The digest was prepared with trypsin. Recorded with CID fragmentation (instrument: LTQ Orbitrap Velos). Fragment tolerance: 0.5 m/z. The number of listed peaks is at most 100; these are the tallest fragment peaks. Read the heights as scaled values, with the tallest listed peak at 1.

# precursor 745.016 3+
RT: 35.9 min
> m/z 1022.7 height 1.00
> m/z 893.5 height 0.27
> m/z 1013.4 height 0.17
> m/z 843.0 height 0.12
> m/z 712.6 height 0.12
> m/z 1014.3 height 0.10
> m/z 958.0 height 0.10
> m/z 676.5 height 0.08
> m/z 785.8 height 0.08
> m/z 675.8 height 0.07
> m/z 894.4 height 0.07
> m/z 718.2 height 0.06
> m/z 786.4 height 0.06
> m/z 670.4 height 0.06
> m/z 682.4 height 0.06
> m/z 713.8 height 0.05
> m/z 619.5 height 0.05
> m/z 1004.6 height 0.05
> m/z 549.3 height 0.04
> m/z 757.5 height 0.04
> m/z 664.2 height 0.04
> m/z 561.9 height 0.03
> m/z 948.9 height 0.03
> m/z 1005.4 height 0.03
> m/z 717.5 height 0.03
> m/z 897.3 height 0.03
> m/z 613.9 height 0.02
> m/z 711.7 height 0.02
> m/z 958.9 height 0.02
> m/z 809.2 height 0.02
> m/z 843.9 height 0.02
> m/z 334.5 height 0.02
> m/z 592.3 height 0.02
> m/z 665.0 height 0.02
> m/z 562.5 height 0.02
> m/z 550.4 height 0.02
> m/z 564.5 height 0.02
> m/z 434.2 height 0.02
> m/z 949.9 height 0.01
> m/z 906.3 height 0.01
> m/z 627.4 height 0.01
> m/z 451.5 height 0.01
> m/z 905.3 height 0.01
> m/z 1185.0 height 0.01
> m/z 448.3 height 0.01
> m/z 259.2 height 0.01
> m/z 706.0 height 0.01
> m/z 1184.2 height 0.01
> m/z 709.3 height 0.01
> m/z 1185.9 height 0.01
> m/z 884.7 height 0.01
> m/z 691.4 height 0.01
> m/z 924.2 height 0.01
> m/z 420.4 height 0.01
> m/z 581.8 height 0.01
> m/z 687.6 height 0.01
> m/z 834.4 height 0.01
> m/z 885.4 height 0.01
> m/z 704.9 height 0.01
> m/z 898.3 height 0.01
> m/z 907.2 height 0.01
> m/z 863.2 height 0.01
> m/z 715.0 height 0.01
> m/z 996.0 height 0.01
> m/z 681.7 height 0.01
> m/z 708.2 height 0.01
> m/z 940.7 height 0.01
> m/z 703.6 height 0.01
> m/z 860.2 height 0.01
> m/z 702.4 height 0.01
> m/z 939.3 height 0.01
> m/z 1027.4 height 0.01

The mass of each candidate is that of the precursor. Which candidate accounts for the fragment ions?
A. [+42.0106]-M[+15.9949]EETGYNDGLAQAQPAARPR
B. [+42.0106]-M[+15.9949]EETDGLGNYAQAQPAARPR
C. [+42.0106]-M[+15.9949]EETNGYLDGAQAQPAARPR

The answer is C, [+42.0106]-M[+15.9949]EETNGYLDGAQAQPAARPR.

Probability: 0.99
Annotation: 334.5 y6²⁺ | 561.9 y11²⁺ | 619.5 y12²⁺ +D | 757.5 y14²⁺ +YL | 785.8 y15²⁺ +G | 843.0 y16²⁺ +N | 893.5 y17²⁺ +T | 958.0 y18²⁺ +E | 1022.7 y19²⁺ +E | 549.3 b4 | 1013.4 y19-H2O²⁺ | 550.4 b4 13C